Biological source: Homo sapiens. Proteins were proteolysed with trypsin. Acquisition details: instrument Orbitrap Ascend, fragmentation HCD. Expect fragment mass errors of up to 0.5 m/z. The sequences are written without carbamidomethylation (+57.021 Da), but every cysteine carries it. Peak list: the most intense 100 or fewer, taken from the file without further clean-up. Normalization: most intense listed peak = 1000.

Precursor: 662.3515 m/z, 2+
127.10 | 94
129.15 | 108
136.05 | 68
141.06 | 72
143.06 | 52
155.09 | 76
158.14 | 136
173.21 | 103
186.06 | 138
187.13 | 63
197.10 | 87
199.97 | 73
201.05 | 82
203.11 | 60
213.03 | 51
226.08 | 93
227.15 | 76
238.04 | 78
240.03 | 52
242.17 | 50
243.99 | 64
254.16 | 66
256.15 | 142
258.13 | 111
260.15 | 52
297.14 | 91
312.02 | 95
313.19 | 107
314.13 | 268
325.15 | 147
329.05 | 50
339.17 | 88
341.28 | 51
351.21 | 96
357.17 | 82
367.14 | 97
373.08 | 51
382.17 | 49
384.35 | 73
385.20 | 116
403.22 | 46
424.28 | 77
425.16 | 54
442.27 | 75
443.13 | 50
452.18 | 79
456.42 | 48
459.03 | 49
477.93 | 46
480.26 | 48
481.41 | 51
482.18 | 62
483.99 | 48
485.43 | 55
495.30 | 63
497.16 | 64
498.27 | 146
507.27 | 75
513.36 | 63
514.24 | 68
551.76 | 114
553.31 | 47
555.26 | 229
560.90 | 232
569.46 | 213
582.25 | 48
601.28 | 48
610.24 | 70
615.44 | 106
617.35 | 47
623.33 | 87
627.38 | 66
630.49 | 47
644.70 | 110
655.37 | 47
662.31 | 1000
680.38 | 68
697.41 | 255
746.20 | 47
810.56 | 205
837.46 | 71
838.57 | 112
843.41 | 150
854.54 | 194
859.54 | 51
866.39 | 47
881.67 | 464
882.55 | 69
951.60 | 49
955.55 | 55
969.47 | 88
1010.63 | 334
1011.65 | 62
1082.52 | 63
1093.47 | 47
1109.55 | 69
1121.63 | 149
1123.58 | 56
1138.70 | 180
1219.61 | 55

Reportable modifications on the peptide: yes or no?
Yes (a heavy SILAC label on K12).

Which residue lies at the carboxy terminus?
Lysine, K.

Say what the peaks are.
155.09 is y1, 256.15 is y2, 385.20 is y3, 498.27 is y4, 569.46 is y5, 697.41 is y6, 810.56 is y7, 881.67 is y8, 1010.63 is y9, 1138.70 is y10, 186.06 is b2, 314.13 is b3, 514.24 is b5, 627.38 is b6, 480.26 is y4-H2O, 680.38 is y6-NH3, 1121.63 is y10-NH3, 297.14 is b3-NH3, 497.16 is b5-NH3, 158.14 is a2, 882.55 is y8 M+1, 1011.65 is y9 M+1

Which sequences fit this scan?
NAQEALQAIETK[+8.0142] (firm)

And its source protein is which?
Exportin-T (XPOT, O43592), residues 317 to 328.

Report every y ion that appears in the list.
y1, y2, y3, y4, y5, y6, y7, y8, y9 and y10.

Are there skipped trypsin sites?
No site was missed.

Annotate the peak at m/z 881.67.
It is y8 at m/z 881.67: the last 8 residues (ALQAIETK), charge 1+.